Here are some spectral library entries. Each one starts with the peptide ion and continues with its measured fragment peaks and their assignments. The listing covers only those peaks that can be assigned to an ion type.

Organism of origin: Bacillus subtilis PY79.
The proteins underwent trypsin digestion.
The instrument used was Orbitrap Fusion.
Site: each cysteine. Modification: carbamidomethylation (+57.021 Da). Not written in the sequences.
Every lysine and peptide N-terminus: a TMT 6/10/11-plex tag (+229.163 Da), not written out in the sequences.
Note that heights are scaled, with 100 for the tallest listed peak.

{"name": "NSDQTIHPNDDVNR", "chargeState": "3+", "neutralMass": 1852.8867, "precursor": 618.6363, "mz_values": [101.071,110.072,158.093,175.119,212.104,230.171,272.136,289.163,327.131,344.214,345.105,388.232,431.247,442.158,483.725,486.232,503.259,541.227,546.274,601.260,646.338,674.333,715.303,732.331,733.842,747.386,757.370,775.380,812.356,829.382,860.470,870.454,888.465,948.430,966.441,997.527,1025.523,1180.572], "intensity_values": [2,54,3,18,6,11,6,4,5,6,2,24,6,12,2,2,22,3,41,2,5,39,10,24,2,18,23,71,12,100,16,9,26,6,15,2,4,2], "annotation": ["imm. Q","imm. H","y1-NH3","y1","int(PN)","tag ion","y2-NH3","y2","int(PND)","b1","int(NDD)","y3","b2","int(PNDD)","y8++","y4-NH3","y4","int(PNDDV)","b3","y5-NH3","a4","b4","y6-NH3","y6","b11++","a5","b5-H2O","b5","y7-NH3","y7","a6","b6-H2O","b6","y8-H2O","y8","a7","b7","y10"]}
Certainty: 0.99

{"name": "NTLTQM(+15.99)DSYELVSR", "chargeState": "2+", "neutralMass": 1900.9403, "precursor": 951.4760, "mz_values": [136.076,158.092,175.119,230.170,245.125,262.151,316.219,344.214,361.219,380.146,417.266,445.261,474.304,530.351,558.345,631.398,659.394,759.457,766.411,787.452,835.432,853.442,870.491,968.474,985.516,1051.504,1072.542,1179.565,1280.611,1364.647], "intensity_values": [28,10,38,87,16,13,22,58,10,10,35,76,38,23,48,10,51,11,14,32,9,100,8,25,26,15,22,12,25,12], "annotation": ["imm. Y","y1-NH3","y1","tag ion","y2-NH3","y2","a1","b1","y3","int(SYE)","a2","b2","y4","a3","b3","a4","b4","a5","y6","b5","y7-H2O","y7","b6-CH4SO","y8","b7-CH4SO","y9-CH4SO","b8-CH4SO","y10-CH4SO","y11-CH4SO","b10-CH4SO"]}
Certainty: 0.99

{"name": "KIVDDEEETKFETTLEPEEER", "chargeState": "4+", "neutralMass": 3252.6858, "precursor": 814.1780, "mz_values": [175.119,227.103,230.170,304.162,356.146,433.205,559.435,587.429,642.275,659.302,672.518,700.515,771.586,788.345,799.584,901.429,914.609,1002.475,1029.638,1103.525,1158.683,1232.567,1259.728,1287.722,1379.636,1416.763,1499.805,1517.824,1837.943,1875.071,2022.142,2096.039,2123.189,2151.171,2225.073,2234.222,2252.231,2325.286,2335.266,2340.101,2353.270,2595.406,3253.703], "intensity_values": [23,9,39,20,6,10,14,21,10,55,18,20,6,9,14,10,53,13,54,17,15,12,7,20,12,19,8,7,7,22,13,8,6,37,13,12,21,7,23,13,18,15,100], "annotation": ["y1","int(EP)","tag ion","y2","int(EPE)","y3","a1","b1","y5-NH3","y5","a2","b2","a3","y6","b3","y7","b4","y8","b5","y9","b6","y10","a7","b7","y11","b8","b9-H2O","b9","y13","b10","b11","y15","a12","b12","y16","b13-H2O","b13","a14","b14-H2O","y17","b14","b16","prec"]}
Certainty: 0.99

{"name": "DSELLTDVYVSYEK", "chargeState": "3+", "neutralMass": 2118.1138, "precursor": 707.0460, "mz_values": [136.076,159.113,187.108,197.129,215.139,217.082,230.170,235.144,263.139,312.156,316.151,330.166,345.198,376.276,432.230,487.309,505.319,533.278,561.273,646.362,656.346,668.383,674.357,737.405,755.414,759.445,787.441,854.482,870.478,888.487,985.507,1003.515,1017.546,1074.590,1102.583], "intensity_values": [35,2,4,3,1,4,17,7,3,3,1,2,4,29,2,3,30,4,31,6,2,23,75,3,52,3,33,17,18,11,10,100,7,3,21], "annotation": ["imm. Y","int(VS-CO)","int(VS)","int(LT-H2O)","int(LT)","int(SE)","tag ion","int(VY-CO)","int(VY)","int(SEL-H2O)","int(TDV)","int(SEL)","b1","y1","b2","y2-H2O","y2","a3","b3","a4","b4-H2O","y3","b4","y4-H2O","y4","a5","b5","y5","b6-H2O","b6","b7-H2O","b7","y6","a8","b8"]}
Certainty: 0.99